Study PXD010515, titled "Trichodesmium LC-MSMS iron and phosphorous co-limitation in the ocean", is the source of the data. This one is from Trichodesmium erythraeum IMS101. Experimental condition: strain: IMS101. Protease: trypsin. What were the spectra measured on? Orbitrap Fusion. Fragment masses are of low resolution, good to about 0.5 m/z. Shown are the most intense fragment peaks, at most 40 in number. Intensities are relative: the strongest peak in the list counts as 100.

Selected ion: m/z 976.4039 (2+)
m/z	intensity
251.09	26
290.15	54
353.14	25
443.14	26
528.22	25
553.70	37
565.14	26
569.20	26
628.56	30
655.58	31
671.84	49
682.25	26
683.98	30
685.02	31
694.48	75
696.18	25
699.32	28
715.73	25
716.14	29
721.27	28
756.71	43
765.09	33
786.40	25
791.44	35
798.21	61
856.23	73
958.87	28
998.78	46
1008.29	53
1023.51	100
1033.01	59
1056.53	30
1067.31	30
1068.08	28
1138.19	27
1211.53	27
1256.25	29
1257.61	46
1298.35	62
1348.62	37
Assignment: QM(+15.99)TTIETSQM(+15.99)SNYDDR - 0.60; or none of these - 0.40
Observed mass: 1950.793 Da
Labelled peaks: {"290.15": "y(2)", "682.25": "y(5)"}